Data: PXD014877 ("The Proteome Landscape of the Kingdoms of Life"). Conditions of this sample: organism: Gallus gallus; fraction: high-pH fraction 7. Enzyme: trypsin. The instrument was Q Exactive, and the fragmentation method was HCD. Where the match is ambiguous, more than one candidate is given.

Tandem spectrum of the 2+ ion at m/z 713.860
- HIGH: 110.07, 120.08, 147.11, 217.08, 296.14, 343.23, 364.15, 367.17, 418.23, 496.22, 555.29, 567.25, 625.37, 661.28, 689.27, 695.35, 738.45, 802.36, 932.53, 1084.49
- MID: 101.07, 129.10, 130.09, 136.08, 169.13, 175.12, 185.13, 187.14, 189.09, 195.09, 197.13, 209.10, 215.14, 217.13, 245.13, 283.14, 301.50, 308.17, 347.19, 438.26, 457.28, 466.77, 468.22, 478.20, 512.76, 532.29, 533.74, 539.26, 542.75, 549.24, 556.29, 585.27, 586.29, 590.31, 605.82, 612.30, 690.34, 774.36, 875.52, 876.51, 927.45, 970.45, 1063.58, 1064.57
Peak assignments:
110.07,imm. H
120.08,imm. F
129.10,y(1)-H2O
130.09,y(1)-NH3
147.11,y(1)
169.13,int(PV-CO)
189.09,a(2)
195.09,int(GH)
197.13,int(PV)
217.08,b(2)
283.14,int(PAN)
308.17,int(GHL)
343.23,y(3)
364.15,b(3)
438.26,y(8)²⁺
457.28,y(4)
466.77,y(9)²⁺
532.29,y(10)²⁺
533.74,b(10)-H2O²⁺
542.75,b(10)²⁺
605.82,y(11)²⁺
625.37,y(6)
661.28,a(6)
689.27,b(6)
738.45,y(7)
774.36,a(7)
802.36,b(7)
875.52,y(8)
932.53,y(9)
970.45,b(9)
1063.58,y(10)
1084.49,b(10)
ID: TDFMGHLPANPVK (confidence 99%)
PTMs: none
Elemental formula: C64H99N17O18S
Intensity explained: 62%
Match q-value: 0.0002
From protein: Dipeptidyl peptidase 2 (DPP7, A0A8V1AEN9)
Protein's organism: Gallus gallus
Observed mass: 1425.705 Da